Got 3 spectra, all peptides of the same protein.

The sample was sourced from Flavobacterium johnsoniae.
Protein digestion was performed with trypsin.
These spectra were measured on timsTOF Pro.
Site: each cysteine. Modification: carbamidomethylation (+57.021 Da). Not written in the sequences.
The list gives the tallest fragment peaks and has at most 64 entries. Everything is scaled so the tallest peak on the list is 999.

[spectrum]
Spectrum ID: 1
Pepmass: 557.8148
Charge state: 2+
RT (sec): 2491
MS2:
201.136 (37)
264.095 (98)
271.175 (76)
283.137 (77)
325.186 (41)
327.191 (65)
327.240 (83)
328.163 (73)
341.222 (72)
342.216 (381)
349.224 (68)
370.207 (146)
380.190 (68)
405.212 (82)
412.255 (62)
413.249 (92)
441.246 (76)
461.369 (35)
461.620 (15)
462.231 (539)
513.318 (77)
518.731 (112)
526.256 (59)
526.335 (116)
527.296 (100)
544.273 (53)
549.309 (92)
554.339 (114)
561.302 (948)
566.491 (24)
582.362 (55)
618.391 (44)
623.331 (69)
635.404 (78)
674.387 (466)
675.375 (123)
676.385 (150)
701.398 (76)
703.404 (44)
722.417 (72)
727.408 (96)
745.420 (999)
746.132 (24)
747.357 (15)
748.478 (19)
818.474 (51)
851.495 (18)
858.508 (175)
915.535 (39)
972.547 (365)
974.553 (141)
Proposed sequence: AAGGLAIVGTER, very high, 99%
Annotation: 341.222 (int(AIVG)), 342.216 (a5), 370.207 (b5), 405.212 (y3), 441.246 (b6), 462.231 (y4), 526.335 (a7), 544.273 (y5-NH3), 549.309 (parent-NH3^2+), 554.339 (b7), 561.302 (y5), 674.387 (y6), 727.408 (y7-H2O), 745.420 (y7), 858.508 (y8), 915.535 (y9), 972.547 (y10)

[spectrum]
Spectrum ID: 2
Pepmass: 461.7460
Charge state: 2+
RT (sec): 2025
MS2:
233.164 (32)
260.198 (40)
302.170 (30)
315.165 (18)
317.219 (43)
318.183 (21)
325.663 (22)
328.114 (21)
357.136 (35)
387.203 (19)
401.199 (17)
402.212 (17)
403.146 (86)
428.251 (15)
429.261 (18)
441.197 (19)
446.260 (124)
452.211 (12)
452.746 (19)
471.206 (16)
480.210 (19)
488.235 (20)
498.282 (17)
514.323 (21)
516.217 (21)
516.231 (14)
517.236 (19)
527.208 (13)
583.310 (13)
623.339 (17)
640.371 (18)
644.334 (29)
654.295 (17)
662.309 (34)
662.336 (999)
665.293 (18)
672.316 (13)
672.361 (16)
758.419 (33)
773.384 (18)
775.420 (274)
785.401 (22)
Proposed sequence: FLSEEGIK, very high, 99%
Annotation: 233.164 (a2), 260.198 (y2), 317.219 (y3), 403.146 (int(SEEG)), 428.251 (y4-H2O), 446.260 (y4), 452.746 (parent-H2O^2+), 662.336 (y6), 775.420 (y7)

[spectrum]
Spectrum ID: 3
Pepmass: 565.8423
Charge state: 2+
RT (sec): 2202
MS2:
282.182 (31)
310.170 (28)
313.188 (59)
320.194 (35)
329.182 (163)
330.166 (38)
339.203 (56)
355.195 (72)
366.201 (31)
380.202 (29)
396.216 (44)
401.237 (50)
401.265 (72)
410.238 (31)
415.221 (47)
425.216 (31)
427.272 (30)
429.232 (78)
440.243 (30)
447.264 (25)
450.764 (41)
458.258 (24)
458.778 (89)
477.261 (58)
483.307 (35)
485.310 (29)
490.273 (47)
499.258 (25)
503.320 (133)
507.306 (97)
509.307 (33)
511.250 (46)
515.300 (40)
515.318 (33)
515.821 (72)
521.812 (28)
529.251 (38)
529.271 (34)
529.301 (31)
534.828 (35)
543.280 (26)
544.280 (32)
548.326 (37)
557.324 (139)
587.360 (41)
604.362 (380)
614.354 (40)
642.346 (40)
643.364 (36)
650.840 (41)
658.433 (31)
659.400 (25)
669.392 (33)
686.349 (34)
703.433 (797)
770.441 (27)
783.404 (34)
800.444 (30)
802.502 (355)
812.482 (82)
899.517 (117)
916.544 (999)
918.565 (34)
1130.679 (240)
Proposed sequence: TLNVVTDLKK, very high, 99%
Annotation: 313.188 (int(NVV)), 329.182 (b3), 330.166 (int(TDL)), 410.238 (b4-H2O), 415.221 (int(VVTD)), 429.232 (int(VTDL)), 458.258 (int(TDLK)), 458.778 (y8^2+), 485.310 (y4-H2O), 503.320 (y4), 509.307 (b5-H2O), 515.318 (y9^2+), 557.324 (parent-NH3^2+), 604.362 (y5), 703.433 (y6), 802.502 (y7), 899.517 (y8-NH3), 916.544 (y8), 1130.679 (parent)

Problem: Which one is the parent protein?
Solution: Protein translocase subunit SecA (secA, A0A1M5JL05).

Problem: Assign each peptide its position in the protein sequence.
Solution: FLSEEGIK (385-392), AAGGLAIVGTER (701-712), TLNVVTDLKK (929-938).

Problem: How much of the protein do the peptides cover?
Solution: 3% of the sequence (30 out of 1114 residues).